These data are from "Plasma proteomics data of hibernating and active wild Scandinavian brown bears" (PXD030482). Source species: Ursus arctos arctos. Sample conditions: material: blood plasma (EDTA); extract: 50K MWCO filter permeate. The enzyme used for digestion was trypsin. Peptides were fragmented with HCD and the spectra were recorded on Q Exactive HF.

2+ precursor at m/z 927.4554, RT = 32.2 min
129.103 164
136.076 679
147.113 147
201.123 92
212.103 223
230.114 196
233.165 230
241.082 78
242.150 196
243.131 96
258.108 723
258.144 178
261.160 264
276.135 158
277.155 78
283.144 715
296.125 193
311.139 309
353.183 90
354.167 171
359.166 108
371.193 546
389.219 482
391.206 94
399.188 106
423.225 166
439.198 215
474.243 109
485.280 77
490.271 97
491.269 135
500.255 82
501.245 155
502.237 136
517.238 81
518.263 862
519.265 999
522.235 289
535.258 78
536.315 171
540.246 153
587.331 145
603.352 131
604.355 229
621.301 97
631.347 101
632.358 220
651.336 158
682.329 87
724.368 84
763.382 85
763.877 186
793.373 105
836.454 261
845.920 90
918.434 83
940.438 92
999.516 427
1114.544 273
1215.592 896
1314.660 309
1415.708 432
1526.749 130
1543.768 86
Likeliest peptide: YFQTVTDYGKDLFEK [0.99]
Modified residues: none; Calculated monoisotopic mass: 1852.8883 Da; Share of listed intensity explained: 51%; Precursor neutral mass: 1852.896 Da; Residues the ladder does not order: G9-K10, D11-L12, F13-E14
Assignments: 147.113 y1 | 423.225 y3 | 651.336 y5 | 836.454 y7 | 999.516 y8 | 1114.544 y9 | 1215.592 y10 | 1314.660 y11 | 1415.708 y12 | 1543.768 y13 | 845.920 y14^2+ | 311.139 b2 | 439.198 b3 | 540.246 b4 | 129.103 y1-H2O | 258.144 y2-H2O | 1526.749 y13-NH3 | 763.382 y13-H2O^2+ | 763.877 y13-NH3^2+ | 522.235 b4-H2O | 621.301 b5-H2O | 283.144 a2 | 201.123 internal-TV | 212.103 internal-QT-H2O | 230.114 internal-QT | 233.165 internal-LF-CO | 261.160 internal-LF | 276.135 internal-FQ | 136.076 immonium Y